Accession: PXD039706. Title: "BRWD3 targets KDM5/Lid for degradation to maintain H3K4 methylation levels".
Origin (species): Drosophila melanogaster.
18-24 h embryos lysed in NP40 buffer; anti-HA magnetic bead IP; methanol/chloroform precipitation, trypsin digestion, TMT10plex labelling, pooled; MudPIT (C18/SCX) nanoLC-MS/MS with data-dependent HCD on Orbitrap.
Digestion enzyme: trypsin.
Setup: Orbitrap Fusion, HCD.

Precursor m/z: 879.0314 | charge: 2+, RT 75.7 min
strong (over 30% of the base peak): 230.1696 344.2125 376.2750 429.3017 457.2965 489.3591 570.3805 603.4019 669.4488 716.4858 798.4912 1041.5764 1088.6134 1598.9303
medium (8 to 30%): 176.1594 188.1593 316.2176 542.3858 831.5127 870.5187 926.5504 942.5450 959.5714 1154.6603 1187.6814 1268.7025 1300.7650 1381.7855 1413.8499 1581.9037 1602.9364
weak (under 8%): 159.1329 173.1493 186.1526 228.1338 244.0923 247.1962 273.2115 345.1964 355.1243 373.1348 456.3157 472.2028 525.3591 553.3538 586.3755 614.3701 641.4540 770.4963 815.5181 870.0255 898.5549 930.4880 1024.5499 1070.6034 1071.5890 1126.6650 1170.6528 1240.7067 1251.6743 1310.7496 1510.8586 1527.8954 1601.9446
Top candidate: (tmt)-NLLVEQDLNLK(tmt) (prob. 99%)
Chemical formula: C73[13C]8H139N17[15N]2O23 | Calculated mass: 1756.0500 Da | Precursor mass error: -1.0 ppm | Explained intensity: 88% | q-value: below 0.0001 | Protein match: Polehole (fs(1)M3, Q8MP07) | Location: 1331-1341 | Species: Drosophila melanogaster | Neutral mass: 1756.048 Da | Order not fixed by the main ion series: none
Fragment matches: 228.1338 (int. LN), 230.1696 (intact tag), 244.0923 (int. QD), 316.2176 (a1), 344.2125 (b1), 355.1243 (int. EQD-H2O), 373.1348 (int. EQD), 376.2750 (y1), 429.3017 (a2), 457.2965 (b2), 472.2028 (int. VEQD), 489.3591 (y2), 542.3858 (a3), 553.3538 (b3-NH3), 570.3805 (b3), 586.3755 (y3-NH3), 603.4019 (y3), 641.4540 (a4), 669.4488 (b4), 716.4858 (y4), 770.4963 (a5), 798.4912 (b5), 831.5127 (y5), 870.0255 (prec-H2O++), 870.5187 (prec-NH3++), 898.5549 (a6), 926.5504 (b6), 942.5450 (y6-NH3), 959.5714 (y6), 1024.5499 (b7-NH3), 1041.5764 (b7), 1070.6034 (y7-H2O), 1071.5890 (y7-NH3), 1088.6134 (y7), 1126.6650 (a8), 1154.6603 (b8), 1170.6528 (y8-NH3), 1187.6814 (y8), 1240.7067 (a9), 1251.6743 (b9-NH3), 1268.7025 (b9), 1300.7650 (y9), 1381.7855 (b10), 1413.8499 (y10)